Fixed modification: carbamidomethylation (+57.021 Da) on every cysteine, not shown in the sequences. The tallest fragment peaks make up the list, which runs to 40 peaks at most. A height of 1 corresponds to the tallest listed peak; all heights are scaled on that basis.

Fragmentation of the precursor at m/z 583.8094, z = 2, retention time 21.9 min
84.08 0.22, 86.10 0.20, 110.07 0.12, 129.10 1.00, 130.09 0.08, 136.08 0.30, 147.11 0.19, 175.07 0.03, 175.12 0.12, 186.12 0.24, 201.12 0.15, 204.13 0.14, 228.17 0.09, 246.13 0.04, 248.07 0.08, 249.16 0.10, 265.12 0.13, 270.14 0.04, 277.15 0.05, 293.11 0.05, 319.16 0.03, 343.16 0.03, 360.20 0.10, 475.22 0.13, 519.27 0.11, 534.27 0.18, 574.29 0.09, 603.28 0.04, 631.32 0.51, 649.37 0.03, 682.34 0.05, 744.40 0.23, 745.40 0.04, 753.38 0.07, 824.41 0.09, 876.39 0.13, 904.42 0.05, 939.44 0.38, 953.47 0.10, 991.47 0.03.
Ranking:
  VKDAAYSLDGK (90%)
Molecular formula: C51H83N13O18
Calculated monoisotopic mass: 1165.5979 Da
Error: +5.4 ppm
Bond coverage: 9 of 10
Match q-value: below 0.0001
Order not fixed by the main ion series: S7-L8
Ions assigned:
84.08 0.22 imm. K-NH3, 86.10 0.20 imm. L/I, 110.07 0.12 unknown, 129.10 1.00 y1-H2O+, 130.09 0.08 y1-NH3+, 136.08 0.30 imm. Y, 147.11 0.19 y1+, 175.07 0.03 unknown, 175.12 0.12 unknown, 186.12 0.24 y2-H2O+, 201.12 0.15 int(SL), 204.13 0.14 y2+, 228.17 0.09 b2+, 246.13 0.04 unknown, 248.07 0.08 unknown, 249.16 0.10 unknown, 265.12 0.13 unknown, 270.14 0.04 unknown, 277.15 0.05 unknown, 293.11 0.05 unknown, 319.16 0.03 y3+, 343.16 0.03 unknown, 360.20 0.10 unknown, 475.22 0.13 unknown, 519.27 0.11 y5+, 534.27 0.18 y10++, 574.29 0.09 unknown, 603.28 0.04 unknown, 631.32 0.51 b6-NH3+, 649.37 0.03 unknown, 682.34 0.05 y6+, 744.40 0.23 unknown, 745.40 0.04 unknown, 753.38 0.07 y7+, 824.41 0.09 y8+, 876.39 0.13 unknown, 904.42 0.05 unknown, 939.44 0.38 y9+, 953.47 0.10 unknown, 991.47 0.03 unknown.
Another precursor seems to contribute: SSSCIGVDANR, charge 2, m/z 583.27; its peaks: 175.07 -> b2+ | 175.12 -> y1+ | 360.20 -> y3+ | 475.22 -> y4+ | 744.40 -> y7+ | 904.42 -> y8+

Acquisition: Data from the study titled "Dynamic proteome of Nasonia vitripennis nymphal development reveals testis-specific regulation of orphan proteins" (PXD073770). Organism(s): Nasonia vitripennis. Protease used: trypsin. What were the spectra measured on? Q Exactive HF.